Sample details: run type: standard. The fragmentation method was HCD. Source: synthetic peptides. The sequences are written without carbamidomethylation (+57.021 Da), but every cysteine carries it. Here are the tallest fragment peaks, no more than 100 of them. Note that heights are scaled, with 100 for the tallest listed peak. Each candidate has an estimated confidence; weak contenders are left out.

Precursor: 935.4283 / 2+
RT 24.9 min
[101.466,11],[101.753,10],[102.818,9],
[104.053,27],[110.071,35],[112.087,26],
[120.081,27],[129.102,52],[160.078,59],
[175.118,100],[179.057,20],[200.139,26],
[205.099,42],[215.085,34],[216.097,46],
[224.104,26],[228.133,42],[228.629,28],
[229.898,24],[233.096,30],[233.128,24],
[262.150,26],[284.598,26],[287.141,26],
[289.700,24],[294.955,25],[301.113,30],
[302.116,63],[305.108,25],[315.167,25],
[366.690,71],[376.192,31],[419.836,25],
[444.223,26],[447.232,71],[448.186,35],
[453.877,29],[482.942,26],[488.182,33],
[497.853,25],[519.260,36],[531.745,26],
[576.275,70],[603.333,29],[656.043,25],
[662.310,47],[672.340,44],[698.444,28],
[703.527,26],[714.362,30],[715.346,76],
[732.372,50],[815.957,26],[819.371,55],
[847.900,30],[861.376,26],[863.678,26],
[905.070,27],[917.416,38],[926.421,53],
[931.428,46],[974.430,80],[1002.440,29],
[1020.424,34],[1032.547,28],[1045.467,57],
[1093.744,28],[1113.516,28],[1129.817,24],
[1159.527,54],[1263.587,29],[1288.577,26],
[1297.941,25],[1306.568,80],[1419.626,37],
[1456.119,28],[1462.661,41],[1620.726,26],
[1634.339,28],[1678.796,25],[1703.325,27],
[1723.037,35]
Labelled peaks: y1 +R at 175.118, y2 +S at 262.150, y3 +N at 376.192, y4 +A at 447.232, y5 +R at 603.333, y6 +E at 732.372, y10 2+ at 531.745, y12 2+ +FN at 662.310, y16 2+ at 819.371, b2 +MT at 233.096, b5 +SAG at 448.186, y6-H2O at 714.362, y6-NH3 at 715.346, y8-NH3 at 917.416, y9-NH3 at 974.430, y10-NH3 at 1045.467, y11-NH3 at 1159.527, y12-NH3 at 1306.568, y14-NH3 at 1462.661, y16-NH3 at 1620.726, b2-H2O at 215.085, b3-H2O at 302.116, b9-H2O at 861.376, a2 at 205.099, prec-H2O 2+ at 926.421, internal SAG at 216.097, internal AGV at 228.133, internal SAGV at 315.167, immonium M at 104.053, immonium R-NH3 at 112.087, immonium F at 120.081
Proposed sequence: MTSAGVFNAGSDERANSR
ID confidence: 99%
Modified residues: none
Chemical formula: C74H120N26O29S
Theoretical neutral mass: 1868.8435 Da
Matched intensity: 48%
Observed mass: 1868.842 Da
Stretches of unproven order: M1-T2, S3-G5, F7-N8, A9-D12